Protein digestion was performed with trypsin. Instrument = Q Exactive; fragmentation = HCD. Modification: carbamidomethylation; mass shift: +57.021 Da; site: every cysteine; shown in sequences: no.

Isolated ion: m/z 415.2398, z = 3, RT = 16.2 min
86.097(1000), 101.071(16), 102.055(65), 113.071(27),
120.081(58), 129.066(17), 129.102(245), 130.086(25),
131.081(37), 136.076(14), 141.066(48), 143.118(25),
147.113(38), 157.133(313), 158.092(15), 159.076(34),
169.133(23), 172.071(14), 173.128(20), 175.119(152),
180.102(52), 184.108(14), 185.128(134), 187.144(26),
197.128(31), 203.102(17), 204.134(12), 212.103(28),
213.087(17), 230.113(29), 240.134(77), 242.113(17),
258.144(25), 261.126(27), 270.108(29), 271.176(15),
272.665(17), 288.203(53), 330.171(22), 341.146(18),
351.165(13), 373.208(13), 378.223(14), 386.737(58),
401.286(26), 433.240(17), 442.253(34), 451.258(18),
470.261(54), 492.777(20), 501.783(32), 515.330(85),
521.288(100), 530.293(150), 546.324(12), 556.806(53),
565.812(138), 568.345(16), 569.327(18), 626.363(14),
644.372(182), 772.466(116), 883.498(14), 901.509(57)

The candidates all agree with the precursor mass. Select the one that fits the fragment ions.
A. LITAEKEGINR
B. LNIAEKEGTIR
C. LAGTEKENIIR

C
Ion matches (b and y): 2 for A, 3 for B and 13 for C.

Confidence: very strong
Identified fragments:
m/z 86.097: Imm-L/I
m/z 101.071: int. AG-CO
m/z 102.055: Imm-E
m/z 129.066: int. AG
m/z 131.081: int. GT-CO
m/z 141.066: int. GT-H2O
m/z 157.133: a2
m/z 158.092: y1-NH3
m/z 159.076: int. GT
m/z 175.119: y1
m/z 185.128: b2
m/z 212.103: int. AGT-H2O
m/z 230.113: int. AGT
m/z 240.134: int. EK-H2O
m/z 258.144: int. EK
m/z 271.176: y2-NH3
m/z 288.203: y2
m/z 378.223: y6-NH3++
m/z 386.737: y6++
m/z 401.286: y3
m/z 442.253: y7-H2O++
m/z 451.258: y7++
m/z 470.261: int. ENII
m/z 492.777: y8-H2O++
m/z 501.783: y8++
m/z 515.330: y4
m/z 521.288: y9-H2O++
m/z 530.293: y9++
m/z 556.806: y10-H2O++
m/z 565.812: y10++
m/z 626.363: y5-H2O
m/z 644.372: y5
m/z 772.466: y6
m/z 883.498: y7-H2O
m/z 901.509: y7